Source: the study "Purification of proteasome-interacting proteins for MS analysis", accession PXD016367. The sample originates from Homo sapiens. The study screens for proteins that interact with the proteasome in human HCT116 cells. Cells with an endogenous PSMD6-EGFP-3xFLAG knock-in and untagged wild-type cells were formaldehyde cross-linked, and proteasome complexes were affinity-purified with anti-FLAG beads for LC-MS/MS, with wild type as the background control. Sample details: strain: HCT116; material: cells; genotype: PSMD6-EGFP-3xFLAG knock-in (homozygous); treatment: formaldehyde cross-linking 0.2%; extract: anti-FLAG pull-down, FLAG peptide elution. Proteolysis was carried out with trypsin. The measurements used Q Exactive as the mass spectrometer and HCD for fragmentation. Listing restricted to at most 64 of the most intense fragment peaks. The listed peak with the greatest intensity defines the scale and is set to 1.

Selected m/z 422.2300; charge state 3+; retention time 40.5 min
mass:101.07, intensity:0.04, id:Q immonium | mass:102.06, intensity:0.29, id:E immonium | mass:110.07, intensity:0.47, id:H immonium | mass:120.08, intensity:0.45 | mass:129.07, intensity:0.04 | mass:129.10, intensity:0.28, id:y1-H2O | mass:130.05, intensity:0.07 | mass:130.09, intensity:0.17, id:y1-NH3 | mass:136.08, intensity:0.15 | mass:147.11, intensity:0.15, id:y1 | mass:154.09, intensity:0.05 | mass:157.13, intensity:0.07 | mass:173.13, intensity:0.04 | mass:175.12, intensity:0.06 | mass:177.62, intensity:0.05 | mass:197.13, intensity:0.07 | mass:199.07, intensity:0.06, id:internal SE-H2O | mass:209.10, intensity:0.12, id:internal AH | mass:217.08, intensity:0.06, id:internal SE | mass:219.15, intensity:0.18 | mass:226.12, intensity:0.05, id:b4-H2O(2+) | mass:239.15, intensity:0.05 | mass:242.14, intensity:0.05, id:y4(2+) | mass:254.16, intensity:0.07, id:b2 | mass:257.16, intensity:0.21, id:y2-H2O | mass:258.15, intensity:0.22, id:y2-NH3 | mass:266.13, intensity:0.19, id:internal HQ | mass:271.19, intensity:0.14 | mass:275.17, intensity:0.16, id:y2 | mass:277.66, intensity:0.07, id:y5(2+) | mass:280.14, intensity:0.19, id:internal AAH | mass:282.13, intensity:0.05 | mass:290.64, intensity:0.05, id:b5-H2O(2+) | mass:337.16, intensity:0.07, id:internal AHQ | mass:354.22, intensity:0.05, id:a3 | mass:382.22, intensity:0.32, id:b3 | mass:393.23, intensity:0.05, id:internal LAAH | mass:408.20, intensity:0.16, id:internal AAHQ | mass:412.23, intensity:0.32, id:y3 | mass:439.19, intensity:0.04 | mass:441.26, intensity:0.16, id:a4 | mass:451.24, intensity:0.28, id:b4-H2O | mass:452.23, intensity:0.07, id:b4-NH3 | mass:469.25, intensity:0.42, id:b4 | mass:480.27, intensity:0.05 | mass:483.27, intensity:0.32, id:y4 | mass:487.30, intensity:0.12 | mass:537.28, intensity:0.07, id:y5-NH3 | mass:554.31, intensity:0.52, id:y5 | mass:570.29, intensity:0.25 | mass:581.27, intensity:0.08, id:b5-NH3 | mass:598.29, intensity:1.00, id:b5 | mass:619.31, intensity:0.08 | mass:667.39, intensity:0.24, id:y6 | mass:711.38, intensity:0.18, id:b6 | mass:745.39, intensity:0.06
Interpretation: (+26.02)-RAQSELAAHQK - 90%
Mods: an acetaldehyde adduct on the N-terminus | Calculated mass: 1263.6684 Da | Bond coverage: 9 of 10 | Source protein: Proteasome subunit alpha type-1 (PSMA1, P25786)